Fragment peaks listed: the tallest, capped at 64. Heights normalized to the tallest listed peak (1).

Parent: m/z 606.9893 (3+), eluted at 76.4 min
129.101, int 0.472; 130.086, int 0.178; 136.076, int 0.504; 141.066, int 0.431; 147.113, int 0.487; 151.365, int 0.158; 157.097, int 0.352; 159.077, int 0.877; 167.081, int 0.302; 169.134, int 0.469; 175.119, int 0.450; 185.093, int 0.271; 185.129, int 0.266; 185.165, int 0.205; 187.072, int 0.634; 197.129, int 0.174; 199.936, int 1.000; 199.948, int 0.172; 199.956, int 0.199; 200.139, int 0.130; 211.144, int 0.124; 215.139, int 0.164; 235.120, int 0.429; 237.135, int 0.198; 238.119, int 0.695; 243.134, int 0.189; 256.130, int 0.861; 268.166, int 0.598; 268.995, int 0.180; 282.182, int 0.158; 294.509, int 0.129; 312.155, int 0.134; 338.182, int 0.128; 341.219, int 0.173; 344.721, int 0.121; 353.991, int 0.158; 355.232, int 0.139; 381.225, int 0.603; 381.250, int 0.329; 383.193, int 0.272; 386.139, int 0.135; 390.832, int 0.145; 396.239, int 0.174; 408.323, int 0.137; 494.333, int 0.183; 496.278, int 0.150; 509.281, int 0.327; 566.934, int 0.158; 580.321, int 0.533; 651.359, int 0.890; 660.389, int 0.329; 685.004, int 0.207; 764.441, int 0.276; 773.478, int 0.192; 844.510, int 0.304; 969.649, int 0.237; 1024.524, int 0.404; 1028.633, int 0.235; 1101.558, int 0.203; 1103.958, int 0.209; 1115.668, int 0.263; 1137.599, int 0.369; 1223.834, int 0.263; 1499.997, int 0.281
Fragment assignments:
  147.113 y1
  381.225 y3
  509.281 y5
  580.321 y6
  651.359 y7
  764.441 y8
  1024.524 y10
  1137.599 y11
  187.072 b2
  129.101 y1-H2O
  130.086 y1-NH3
  159.077 a2
  268.166 PVA internal
  312.155 DPV internal
  381.250 PVAL internal
  383.193 DPVA internal
  494.333 PVALL internal
Sequences that fit:
* GEDPVALLEMIAAGAPHK | 99%
Modified residues: none
Chemical formula: C80H131N21O25S
Calculated monoisotopic mass: 1817.9346 Da
Cleavages seen: 9 of 17
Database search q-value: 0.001
From protein: UDP-N-acetylmuramyl-tripeptide synthetase (murE, A0AAE6IR27)
Measured neutral mass: 1817.946 Da

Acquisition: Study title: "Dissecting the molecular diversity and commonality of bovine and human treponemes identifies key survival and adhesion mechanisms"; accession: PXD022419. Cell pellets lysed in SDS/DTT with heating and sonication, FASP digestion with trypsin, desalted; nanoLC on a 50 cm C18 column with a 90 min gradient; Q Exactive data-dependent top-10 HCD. Recorded for this sample: organism: Treponema phagedenis; material: cell pellet. Enzyme: trypsin. The experiment used Q Exactive as its mass spectrometer.